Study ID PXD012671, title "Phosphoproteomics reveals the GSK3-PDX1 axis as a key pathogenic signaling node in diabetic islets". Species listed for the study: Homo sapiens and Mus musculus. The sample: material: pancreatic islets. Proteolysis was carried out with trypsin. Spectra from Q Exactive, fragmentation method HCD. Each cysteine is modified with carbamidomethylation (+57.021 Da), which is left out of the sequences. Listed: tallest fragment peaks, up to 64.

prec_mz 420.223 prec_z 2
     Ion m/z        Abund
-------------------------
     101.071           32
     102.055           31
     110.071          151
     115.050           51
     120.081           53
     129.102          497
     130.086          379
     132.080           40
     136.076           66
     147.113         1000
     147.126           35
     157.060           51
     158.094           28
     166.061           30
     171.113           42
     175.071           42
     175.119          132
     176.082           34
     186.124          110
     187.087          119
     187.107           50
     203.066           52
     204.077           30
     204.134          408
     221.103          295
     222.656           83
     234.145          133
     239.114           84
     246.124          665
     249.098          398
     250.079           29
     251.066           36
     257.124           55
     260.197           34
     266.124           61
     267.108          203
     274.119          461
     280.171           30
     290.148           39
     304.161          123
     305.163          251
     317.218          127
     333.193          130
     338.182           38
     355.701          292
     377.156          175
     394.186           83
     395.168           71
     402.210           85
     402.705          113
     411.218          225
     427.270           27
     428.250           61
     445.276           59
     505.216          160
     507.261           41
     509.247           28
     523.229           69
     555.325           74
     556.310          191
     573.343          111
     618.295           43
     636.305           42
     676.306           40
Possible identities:
1) EHQQLGK	secure, 99%
Formula: C35H58N12O12 | Calculated mass: 838.4297 Da | Matched intensity: 59% | Observed mass: 838.431 Da
Peak labels: 147.11: y1, 129.10: y1-18, 204.13: y2, 249.10: b2-18, 130.09: y1-17, 355.70: y6(2+), 411.22: p-18(2+), 267.11: b2, 556.31: y5-17, 377.16: b3-18, 505.22: b4-18, 110.07: immonium H, 317.22: y3, 186.12: y2-18, 239.11: a2, 394.19: int HQQ, 395.17: b3, 523.23: b4, 266.12: int HQ, 428.25: y4-17, 445.28: y4, 257.12: int QQ, 187.11: y2-17, 618.30: b5-18, 171.11: int LG, 636.31: b5, 676.31: b6-17, 101.07: immonium Q, 102.06: a1